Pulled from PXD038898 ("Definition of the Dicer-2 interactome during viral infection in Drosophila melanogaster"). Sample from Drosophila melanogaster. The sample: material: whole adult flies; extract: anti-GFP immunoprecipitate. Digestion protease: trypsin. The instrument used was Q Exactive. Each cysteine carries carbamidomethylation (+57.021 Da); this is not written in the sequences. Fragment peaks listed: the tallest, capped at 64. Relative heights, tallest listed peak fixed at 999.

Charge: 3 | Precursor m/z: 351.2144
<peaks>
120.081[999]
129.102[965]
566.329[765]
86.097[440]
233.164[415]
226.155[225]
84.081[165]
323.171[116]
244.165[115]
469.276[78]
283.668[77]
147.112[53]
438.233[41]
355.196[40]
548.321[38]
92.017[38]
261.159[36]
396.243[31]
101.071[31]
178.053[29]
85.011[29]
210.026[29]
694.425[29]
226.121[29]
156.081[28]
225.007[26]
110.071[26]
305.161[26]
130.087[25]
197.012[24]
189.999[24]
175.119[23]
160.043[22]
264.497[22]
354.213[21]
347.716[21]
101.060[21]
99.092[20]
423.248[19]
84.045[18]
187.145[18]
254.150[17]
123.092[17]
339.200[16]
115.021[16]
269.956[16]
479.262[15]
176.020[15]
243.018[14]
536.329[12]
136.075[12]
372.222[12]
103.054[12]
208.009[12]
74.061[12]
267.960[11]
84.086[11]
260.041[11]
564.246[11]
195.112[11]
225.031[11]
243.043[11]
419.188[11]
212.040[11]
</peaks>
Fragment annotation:
y1 +K 147.11
y1++ 74.06
y2 +P 244.17
y3 +Q 372.22
y4 +P 469.28
y5 +P 566.33
y5++ 283.67
y6 +K 694.43
y6++ 347.72
y7++ +P 396.24
y7+++ 264.50
b2 +FL 261.16
y1-H2O 129.10
y1-NH3 130.09
y2-H2O 226.16
y3-H2O 354.21
y3-NH3 355.20
y6-NH3++ 339.20
a2 233.16
int(PP) 195.11
int(PPQ) 323.17
int(PKPPQ) 548.32
Imm-Q-NH3 84.05
Imm-K-NH3 84.08
Imm-L/I 86.10
Imm-Q 101.07
Imm-F 120.08
Ranked matches:
1. FLPKPPQPK - 99%
Mods: none | Error: -1.2 ppm | Intensity explained: 87% | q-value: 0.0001 | Protein match: H/ACA ribonucleoprotein complex subunit 1 (Gar1, Q7KVQ0) | Protein's organism: Drosophila melanogaster | Neutral mass: 1050.621 Da